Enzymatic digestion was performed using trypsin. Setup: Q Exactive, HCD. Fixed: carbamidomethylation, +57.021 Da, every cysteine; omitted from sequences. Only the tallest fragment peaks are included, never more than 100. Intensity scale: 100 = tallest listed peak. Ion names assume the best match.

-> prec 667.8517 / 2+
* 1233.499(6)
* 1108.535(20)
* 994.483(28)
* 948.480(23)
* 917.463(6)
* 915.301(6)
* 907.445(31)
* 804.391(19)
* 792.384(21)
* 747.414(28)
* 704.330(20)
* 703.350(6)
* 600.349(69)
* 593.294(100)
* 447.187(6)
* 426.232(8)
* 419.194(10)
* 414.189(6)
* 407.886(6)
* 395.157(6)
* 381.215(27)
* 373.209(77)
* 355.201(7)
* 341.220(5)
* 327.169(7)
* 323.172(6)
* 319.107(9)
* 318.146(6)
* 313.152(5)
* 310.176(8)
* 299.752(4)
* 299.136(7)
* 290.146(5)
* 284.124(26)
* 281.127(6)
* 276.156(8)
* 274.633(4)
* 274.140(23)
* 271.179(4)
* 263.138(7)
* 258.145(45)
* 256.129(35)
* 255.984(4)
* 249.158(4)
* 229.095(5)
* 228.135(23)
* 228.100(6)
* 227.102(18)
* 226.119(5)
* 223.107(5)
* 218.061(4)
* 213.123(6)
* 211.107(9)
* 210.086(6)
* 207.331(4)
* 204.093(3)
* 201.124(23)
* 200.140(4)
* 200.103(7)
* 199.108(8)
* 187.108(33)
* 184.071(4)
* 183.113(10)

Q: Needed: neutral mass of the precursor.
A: Using (m/z − 1.00728) × 2, the mass is 1333.689 Da.

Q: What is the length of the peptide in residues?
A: A total of 13 residues.

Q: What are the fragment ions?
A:
593.294: y(5)
258.145: internal SLG
256.129: b(3)-H2O
187.108: b(2)
381.215: y(3)
284.124: internal PDA
948.480: y(9)
228.135: internal GVA
274.140: b(3)
792.384: y(7)
704.330: y(6)-NH3
310.176: y(2)
426.232: b(5)-H2O
447.187: internal PDAY
341.220: internal LGVA

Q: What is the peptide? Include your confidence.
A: SVSLGVAQPDAYK
Reliability: secure